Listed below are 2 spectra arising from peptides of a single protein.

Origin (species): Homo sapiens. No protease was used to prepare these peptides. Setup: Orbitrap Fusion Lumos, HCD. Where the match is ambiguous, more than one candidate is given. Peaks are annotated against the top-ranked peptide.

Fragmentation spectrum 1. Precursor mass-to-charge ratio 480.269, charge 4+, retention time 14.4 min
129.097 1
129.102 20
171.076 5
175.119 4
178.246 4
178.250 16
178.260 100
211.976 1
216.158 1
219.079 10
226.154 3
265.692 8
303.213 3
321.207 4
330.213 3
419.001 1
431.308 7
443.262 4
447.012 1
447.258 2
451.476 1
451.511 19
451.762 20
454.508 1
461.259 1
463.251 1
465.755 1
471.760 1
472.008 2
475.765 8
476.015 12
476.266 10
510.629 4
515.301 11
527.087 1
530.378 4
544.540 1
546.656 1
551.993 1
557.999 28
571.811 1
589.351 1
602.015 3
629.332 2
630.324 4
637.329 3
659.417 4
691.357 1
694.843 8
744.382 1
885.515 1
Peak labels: y1 (175.119), y2 (303.213), y3 (431.308), y3++ (216.158), y4 (530.378), y4++ (265.692), y5 (659.417), y5++ (330.213), y7 (885.515), y7++ (443.262), y13+++ (515.301), y14+++ (557.999), y15++++ (451.511), b11++ (630.324), b12++ (694.843), b13++ (744.382), y5-H2O++ (321.207), y10-H2O++ (571.811), a2 (219.079), precursor-H2O++++ (475.765), precursor-NH3++++ (476.015), y15++++ isotope (451.762), precursor-NH3++++ isotope (476.266)
Best match: DMKVRKSSTPEEVKKR, probability 99%

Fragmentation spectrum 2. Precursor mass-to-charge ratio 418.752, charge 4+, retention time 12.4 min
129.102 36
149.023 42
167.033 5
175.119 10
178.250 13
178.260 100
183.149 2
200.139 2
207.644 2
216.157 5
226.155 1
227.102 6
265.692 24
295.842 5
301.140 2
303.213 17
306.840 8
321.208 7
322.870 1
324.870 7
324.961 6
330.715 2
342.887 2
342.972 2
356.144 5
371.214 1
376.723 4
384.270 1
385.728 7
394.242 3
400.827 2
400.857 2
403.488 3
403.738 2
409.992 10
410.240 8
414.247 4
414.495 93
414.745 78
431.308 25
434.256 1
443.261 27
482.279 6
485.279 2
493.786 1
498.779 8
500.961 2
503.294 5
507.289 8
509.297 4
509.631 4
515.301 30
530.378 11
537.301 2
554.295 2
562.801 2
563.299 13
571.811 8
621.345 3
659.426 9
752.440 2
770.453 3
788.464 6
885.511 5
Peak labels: y1 (175.119), y2 (303.213), y3 (431.308), y3++ (216.157), y4 (530.378), y4++ (265.692), y6 (788.464), y7 (885.511), y7++ (443.261), y7+++ (295.842), y8++ (493.786), y9++ (537.301), y12+++ (482.279), y13+++ (515.301), b3 (384.270), b7++ (394.242), b9++ (507.289), b10++ (571.811), b11++ (621.345), y3-NH3++ (207.644), y5-H2O++ (321.208), b7-NH3 (770.453), b7-NH3++ (385.728), b8-NH3++ (434.256), b9-NH3++ (498.779), b10-H2O++ (562.801), b10-NH3++ (563.299), precursor-H2O++++ (414.247), precursor-NH3++++ (414.495), int PE (227.102), int PEE (356.144), precursor-NH3++++ isotope (414.745)
Best match: KVRKSSTPEEVKKR, probability 99%

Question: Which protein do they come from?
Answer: Cofilin-1 (CFL1, P23528).

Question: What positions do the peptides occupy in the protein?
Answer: DMKVRKSSTPEEVKKR (17-32), KVRKSSTPEEVKKR (19-32).

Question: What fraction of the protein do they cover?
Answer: Residues covered: 16; residues in the protein: 166; coverage: 10%.